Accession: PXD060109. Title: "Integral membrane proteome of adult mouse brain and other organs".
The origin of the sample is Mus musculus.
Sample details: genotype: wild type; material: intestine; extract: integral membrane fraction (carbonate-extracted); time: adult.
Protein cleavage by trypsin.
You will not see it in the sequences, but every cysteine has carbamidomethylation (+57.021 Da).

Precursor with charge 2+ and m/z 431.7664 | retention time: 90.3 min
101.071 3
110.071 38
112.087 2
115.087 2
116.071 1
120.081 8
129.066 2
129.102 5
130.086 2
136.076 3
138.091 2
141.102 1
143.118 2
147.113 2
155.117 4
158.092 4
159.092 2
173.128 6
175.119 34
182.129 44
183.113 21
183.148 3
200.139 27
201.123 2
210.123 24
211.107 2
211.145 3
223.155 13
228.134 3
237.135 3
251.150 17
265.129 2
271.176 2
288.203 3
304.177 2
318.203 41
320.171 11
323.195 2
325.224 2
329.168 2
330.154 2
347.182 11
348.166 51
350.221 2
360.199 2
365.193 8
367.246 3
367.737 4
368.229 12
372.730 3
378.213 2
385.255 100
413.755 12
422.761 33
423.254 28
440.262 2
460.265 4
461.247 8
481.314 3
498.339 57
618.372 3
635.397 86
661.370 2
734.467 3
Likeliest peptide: HLNPLLR [45%]; alternatively HLNLPLR [40%]
What each peak is, assuming the first: 175.119 y1, 288.203 y2, 498.339 y4, 251.150 b2, 365.193 b3, 158.092 y1-NH3, 271.176 y2-NH3, 481.314 y4-NH3, 347.182 b3-H2O, 348.166 b3-NH3, 223.155 a2, 422.761 prec-H2O²⁺, 423.254 prec-NH3²⁺, 110.071 immonium H, 112.087 immonium R-NH3